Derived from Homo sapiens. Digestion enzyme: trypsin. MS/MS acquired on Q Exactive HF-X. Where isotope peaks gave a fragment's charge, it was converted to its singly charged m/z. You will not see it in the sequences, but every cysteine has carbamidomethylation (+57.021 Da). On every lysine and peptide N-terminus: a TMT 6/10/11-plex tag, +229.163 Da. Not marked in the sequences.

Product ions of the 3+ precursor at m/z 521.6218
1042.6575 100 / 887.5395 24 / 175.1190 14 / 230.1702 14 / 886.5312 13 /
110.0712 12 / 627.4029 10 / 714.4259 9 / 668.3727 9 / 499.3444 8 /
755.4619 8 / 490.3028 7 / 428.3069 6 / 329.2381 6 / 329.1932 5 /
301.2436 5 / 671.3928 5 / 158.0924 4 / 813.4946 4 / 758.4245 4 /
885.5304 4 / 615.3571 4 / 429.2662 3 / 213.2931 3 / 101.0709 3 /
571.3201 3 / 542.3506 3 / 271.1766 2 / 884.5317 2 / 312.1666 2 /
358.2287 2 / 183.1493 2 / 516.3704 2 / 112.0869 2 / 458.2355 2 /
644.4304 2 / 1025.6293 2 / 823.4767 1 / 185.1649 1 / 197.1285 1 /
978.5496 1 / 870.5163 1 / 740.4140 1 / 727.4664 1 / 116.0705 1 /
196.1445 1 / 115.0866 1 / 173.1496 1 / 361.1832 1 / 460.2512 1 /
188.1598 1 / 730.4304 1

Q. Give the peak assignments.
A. {"175.1190": "y1 +R", "329.1932": "y3 +PG", "458.2355": "y4 +E", "571.3201": "y5 +L", "668.3727": "y6 +P", "358.2287": "b1 +Q", "429.2662": "b2 +A", "542.3506": "b3 +L", "671.3928": "b4 +E", "758.4245": "b5 +S", "158.0924": "y1-17", "312.1666": "y3-17", "740.4140": "b5-18", "730.4304": "a5", "101.0709": "immonium Q", "110.0712": "immonium H", "112.0869": "immonium R-17", "230.1702": "cleaved tag"}

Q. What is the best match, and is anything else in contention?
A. QALESHPLEPGR
Confidence: firm, 99%
Could also be: none close

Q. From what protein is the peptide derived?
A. 1-phosphatidylinositol 4,5-bisphosphate phosphodiesterase beta-4 (PLCB4, Q15147), residues 435 to 446.

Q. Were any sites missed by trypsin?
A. The peptide contains none.

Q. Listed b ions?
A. b1, b2, b3, b4 and b5.